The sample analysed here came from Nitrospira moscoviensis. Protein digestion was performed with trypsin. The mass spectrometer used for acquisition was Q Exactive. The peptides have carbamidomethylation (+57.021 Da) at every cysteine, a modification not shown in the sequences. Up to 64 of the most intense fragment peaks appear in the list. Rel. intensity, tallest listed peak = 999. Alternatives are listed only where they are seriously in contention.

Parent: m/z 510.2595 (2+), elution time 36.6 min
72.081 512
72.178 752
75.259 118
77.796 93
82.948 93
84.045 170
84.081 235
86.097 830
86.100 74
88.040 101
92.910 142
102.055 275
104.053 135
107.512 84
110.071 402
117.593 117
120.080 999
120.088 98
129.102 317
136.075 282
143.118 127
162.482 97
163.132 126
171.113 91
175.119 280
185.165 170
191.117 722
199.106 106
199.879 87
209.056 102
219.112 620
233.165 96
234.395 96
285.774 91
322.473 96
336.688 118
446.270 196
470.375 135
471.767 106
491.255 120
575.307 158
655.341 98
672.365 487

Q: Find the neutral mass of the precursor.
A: 1018.504 Da = 2 × (m/z − 1.00728).

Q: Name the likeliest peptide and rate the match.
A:
1. FAEPEALSR	99%

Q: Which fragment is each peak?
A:
ion	m/z
imm E-18	84.045
imm L/I	86.097
imm E	102.055
imm F	120.080
y1	175.119
a2	191.117
b2	219.112
y6^2	336.688
y4	446.270
y5	575.307
y6-17	655.341
y6	672.365

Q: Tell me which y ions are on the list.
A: y1, y4, y5 and y6.

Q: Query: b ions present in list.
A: b2.